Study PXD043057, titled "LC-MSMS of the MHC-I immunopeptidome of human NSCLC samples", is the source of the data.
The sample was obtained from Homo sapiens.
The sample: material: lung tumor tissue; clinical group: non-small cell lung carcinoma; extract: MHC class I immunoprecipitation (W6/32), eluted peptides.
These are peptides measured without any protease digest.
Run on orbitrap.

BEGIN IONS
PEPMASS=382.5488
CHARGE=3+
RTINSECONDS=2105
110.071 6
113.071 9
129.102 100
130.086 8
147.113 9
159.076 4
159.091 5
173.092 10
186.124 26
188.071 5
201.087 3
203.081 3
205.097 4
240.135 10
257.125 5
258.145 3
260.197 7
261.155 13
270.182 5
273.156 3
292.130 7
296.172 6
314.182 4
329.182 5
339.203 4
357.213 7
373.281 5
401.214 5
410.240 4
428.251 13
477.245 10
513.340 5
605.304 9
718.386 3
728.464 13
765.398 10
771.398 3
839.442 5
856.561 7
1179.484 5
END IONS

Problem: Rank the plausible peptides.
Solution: AEKVIGAGKSW
ID confidence: high

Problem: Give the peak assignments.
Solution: 159.091 imm. W | 173.092 a2 | 201.087 b2 | 205.097 y1 | 273.156 y8 3+ | 292.130 y2 | 329.182 b3 | 410.240 b4-H2O | 428.251 b4 | 477.245 y4 | 605.304 y6 | 718.386 y7